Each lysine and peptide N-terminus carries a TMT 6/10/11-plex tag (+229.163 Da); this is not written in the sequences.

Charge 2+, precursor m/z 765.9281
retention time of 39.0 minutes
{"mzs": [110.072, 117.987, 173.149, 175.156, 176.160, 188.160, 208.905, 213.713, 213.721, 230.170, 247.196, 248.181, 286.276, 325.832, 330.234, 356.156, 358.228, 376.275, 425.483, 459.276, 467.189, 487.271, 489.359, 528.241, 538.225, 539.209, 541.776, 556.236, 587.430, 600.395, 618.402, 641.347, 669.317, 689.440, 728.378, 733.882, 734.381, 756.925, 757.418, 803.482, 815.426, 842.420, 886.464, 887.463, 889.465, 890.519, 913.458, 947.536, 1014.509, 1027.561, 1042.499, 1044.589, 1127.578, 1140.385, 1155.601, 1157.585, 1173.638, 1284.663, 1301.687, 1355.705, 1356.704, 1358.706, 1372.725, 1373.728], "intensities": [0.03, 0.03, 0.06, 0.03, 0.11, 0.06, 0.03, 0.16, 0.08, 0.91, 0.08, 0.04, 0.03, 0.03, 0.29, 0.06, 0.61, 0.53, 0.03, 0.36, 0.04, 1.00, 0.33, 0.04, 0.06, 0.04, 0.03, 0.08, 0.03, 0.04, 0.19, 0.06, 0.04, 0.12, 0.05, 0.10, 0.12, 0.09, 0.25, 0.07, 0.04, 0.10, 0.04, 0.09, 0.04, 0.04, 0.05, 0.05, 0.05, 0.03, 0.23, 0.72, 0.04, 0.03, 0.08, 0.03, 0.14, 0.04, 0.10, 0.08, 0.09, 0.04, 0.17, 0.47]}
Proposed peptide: QEPGSNAEIK [very high]
Mods: only the fixed ones | Molecular formula: C60[13C]8H113N15[15N]2O22 | Calculated monoisotopic mass: 1529.8455 Da | Share of listed intensity explained: 71% | Cleavages seen: 9 of 9 | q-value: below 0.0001 | Protein: Glutathione peroxidase (GPX4, A0A9L0SC65) | Stretches of unproven order: none
Peak assignments:
230.170	intact tag
330.234	a1
356.156	internal PGSN
358.228	b1
376.275	y1
459.276	a2
487.271	b2
489.359	y2
556.236	internal PGSNAE
600.395	y3-H2O
618.402	y3
641.347	b4
689.440	y4
728.378	b5
756.925	p-H2O++
757.418	p-NH3++
803.482	y5
842.420	b6
890.519	y6
913.458	b7
947.536	y7
1014.509	a8
1027.561	y8-NH3
1042.499	b8
1044.589	y8
1173.638	y9

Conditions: Sampled organism(s): Equus caballus. Conditions of this sample: strain: Warmblood; material: gluteus medius muscle; mixed groups: myofibrillar myopathy and control horses in one TMT10 set; extract: RIPA buffer protein extract, tryptic peptides. Digested with trypsin. Run on Q Exactive HF.